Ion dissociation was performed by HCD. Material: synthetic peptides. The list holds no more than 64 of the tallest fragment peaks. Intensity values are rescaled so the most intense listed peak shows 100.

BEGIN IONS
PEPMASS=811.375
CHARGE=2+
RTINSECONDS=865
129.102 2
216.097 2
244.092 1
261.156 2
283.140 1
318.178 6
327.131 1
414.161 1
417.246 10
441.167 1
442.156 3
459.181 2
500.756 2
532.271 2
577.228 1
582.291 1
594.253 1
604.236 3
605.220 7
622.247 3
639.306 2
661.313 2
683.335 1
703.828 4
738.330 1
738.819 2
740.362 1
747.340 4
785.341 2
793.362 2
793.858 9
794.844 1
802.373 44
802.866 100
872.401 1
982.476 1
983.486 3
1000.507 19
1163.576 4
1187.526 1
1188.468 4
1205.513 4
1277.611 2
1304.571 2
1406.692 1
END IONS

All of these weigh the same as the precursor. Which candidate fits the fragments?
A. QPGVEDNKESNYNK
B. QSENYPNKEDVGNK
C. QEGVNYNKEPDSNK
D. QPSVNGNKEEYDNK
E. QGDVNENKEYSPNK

Select B (QSENYPNKEDVGNK).

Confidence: 99%
Peak assignments: 129.102 -> y(1)-H2O, 216.097 -> b(2), 244.092 -> int EN, 261.156 -> y(2), 318.178 -> y(3), 327.131 -> b(3)-H2O, 417.246 -> y(4), 441.167 -> b(4)-H2O, 442.156 -> b(4)-NH3, 459.181 -> b(4), 500.756 -> y(9)²⁺, 532.271 -> y(5), 582.291 -> y(10)²⁺, 594.253 -> b(10)-H2O²⁺, 604.236 -> b(5)-H2O, 605.220 -> b(5)-NH3, 622.247 -> b(5), 639.306 -> y(11)²⁺, 661.313 -> y(6), 683.335 -> int PNKEDV, 703.828 -> y(12)²⁺, 738.330 -> b(13)²⁺, 747.340 -> y(13)²⁺, 802.373 -> parent-H2O²⁺, 802.866 -> parent-NH3²⁺, 983.486 -> y(9)-NH3, 1000.507 -> y(9), 1163.576 -> y(10), 1188.468 -> b(10)-NH3, 1205.513 -> b(10), 1277.611 -> y(11), 1304.571 -> b(11)